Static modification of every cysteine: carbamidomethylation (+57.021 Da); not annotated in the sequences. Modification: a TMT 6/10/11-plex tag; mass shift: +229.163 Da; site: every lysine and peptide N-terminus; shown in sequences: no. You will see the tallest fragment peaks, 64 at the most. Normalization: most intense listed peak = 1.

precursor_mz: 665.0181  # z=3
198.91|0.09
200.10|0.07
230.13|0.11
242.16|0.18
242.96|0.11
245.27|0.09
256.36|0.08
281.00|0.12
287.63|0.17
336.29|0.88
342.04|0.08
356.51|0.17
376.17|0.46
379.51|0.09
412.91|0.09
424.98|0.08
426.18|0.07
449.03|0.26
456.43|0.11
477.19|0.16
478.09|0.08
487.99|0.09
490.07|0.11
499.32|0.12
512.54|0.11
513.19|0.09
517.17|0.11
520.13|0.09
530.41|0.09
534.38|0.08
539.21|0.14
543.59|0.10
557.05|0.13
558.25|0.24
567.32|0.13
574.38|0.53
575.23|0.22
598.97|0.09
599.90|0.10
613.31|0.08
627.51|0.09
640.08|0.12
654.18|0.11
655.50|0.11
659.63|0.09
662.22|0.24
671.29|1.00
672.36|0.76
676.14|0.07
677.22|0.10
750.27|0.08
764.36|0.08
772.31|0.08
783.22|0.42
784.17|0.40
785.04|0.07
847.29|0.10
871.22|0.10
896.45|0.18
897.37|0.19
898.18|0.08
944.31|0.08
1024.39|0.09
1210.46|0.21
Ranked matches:
1) S(+79.97)AADELQANLPPTK - 99%
Mods: phosphorylation on S1 | Molecular formula: C78[13C]8H144N19[15N]2O30P | Monoisotopic mass: 1992.0335 Da | Error: -0.5 ppm | Explained intensity: 44% | Cleavages seen: 9 of 13 | From protein: Peroxisomal trans-2-enoyl-CoA reductase (PECR, Q9BY49) | Residues: 57-70 | Observed mass: 1992.032 Da | Order taken from the database: S1-A3, A8-L10
Peak identities:
198.91|0.09 = ?
200.10|0.07 = ?
230.13|0.11 = ?
242.16|0.18 = ?
242.96|0.11 = ?
245.27|0.09 = ?
256.36|0.08 = ?
281.00|0.12 = ?
287.63|0.17 = y3++
336.29|0.88 = y4++
342.04|0.08 = ?
356.51|0.17 = ?
376.17|0.46 = y1
379.51|0.09 = ?
412.91|0.09 = ?
424.98|0.08 = ?
426.18|0.07 = ?
449.03|0.26 = ?
456.43|0.11 = ?
477.19|0.16 = y2
478.09|0.08 = ?
487.99|0.09 = ?
490.07|0.11 = ?
499.32|0.12 = b8-H3PO4++
512.54|0.11 = b7++
513.19|0.09 = ?
517.17|0.11 = ?
520.13|0.09 = ?
530.41|0.09 = ?
534.38|0.08 = ?
539.21|0.14 = b3
543.59|0.10 = ?
557.05|0.13 = ?
558.25|0.24 = ?
567.32|0.13 = ?
574.38|0.53 = y3
575.23|0.22 = y3 isotope
598.97|0.09 = ?
599.90|0.10 = ?
613.31|0.08 = b10-H3PO4++
627.51|0.09 = ?
640.08|0.12 = ?
654.18|0.11 = b4
655.50|0.11 = ?
659.63|0.09 = ?
662.22|0.24 = ?
671.29|1.00 = y4
672.36|0.76 = ?
676.14|0.07 = ?
677.22|0.10 = ?
750.27|0.08 = ?
764.36|0.08 = ?
772.31|0.08 = ?
783.22|0.42 = b5
784.17|0.40 = ?
785.04|0.07 = ?
847.29|0.10 = ?
871.22|0.10 = ?
896.45|0.18 = b6
897.37|0.19 = ?
898.18|0.08 = ?
944.31|0.08 = ?
1024.39|0.09 = b7
1210.46|0.21 = y9

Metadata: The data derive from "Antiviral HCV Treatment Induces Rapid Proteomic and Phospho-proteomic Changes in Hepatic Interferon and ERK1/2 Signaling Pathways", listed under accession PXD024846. Origin (species): Homo sapiens. Experimental condition: material: liver biopsy; clinical group: chronic hepatitis C virus infection; treatment: before and after direct-acting antiviral therapy mixed in TMT plex. Run on Orbitrap Fusion. Fragments were measured at unit resolution, so match them within 0.5 m/z.